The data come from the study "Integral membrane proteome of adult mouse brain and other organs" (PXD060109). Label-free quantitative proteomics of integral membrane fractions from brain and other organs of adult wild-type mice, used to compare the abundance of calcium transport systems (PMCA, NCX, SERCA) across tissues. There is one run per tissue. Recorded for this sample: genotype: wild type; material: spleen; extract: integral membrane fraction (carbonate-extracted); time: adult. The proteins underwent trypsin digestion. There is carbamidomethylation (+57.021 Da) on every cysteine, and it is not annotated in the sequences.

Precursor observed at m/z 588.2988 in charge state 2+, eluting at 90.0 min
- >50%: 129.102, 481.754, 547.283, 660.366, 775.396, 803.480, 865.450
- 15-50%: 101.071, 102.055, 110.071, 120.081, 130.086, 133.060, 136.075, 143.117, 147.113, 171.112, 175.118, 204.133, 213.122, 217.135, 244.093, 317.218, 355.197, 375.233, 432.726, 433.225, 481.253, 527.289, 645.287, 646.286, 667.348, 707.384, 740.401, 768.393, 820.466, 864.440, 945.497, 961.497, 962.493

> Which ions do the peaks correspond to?
y1 (175.118), y3 (375.233), y5 (547.283), y6 (660.366), y7 (775.396), y9 (945.497), a1 (102.055)

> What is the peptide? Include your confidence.
ETGLDLGDLSR
Estimated confidence: confident
Could also be: none

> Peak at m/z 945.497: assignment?
The ion y9 gives the peak at m/z 945.497; it corresponds to the last 9 residues (GLDLGDLSR), charge 1+.

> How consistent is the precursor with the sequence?
Error +0.1 ppm vs. calculated m/z 588.2988.